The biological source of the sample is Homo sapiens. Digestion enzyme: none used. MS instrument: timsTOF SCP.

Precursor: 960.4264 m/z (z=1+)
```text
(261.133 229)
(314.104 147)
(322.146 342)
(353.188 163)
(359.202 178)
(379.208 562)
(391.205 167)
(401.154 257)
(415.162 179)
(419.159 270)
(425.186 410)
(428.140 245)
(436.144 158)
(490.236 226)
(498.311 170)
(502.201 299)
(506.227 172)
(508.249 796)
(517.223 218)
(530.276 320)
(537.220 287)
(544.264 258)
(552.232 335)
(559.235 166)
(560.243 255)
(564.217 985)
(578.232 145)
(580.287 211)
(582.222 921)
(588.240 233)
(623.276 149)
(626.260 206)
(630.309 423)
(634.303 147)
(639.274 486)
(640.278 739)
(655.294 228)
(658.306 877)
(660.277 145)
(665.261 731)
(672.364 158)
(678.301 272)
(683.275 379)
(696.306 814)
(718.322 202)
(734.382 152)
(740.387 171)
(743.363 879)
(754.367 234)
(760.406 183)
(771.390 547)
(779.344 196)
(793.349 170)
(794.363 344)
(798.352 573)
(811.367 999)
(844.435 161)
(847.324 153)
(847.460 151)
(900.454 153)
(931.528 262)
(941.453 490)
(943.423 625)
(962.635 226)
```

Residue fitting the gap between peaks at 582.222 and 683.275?
Here the gap is 101.053, a match for threonine (T) with its residue mass of 101.048.

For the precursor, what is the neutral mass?
It is 959.419 Da, since (m/z − 1.00728) × 1 gives that value.

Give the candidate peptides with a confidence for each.
YTGMETKM
Match confidence: near certain, 99%

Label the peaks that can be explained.
b7	811.367
b5-H2O	564.217
b5	582.222
y6	696.306
y4	508.249
b6-H2O	665.261
precursor-NH3	943.423
y3	379.208
y5	639.274
b6	683.275
b7-NH3	794.363
b3	322.146
y6-H2O	678.301
internal-TGME	419.159
y4-H2O	490.236
y7-H2O	779.344
b7-H2O	793.349

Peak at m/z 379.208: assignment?
The peak at m/z 379.208 belongs to y3, i.e. the last 3 residues (TKM), charge 1+.

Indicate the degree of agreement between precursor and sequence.
The error is +10.3 ppm relative to the theoretical m/z of 960.4165.

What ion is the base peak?
m/z 811.367 is due to b7, that is, the first 7 residues (YTGMETK), charge 1+.

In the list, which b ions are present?
b3, b5, b6 and b7.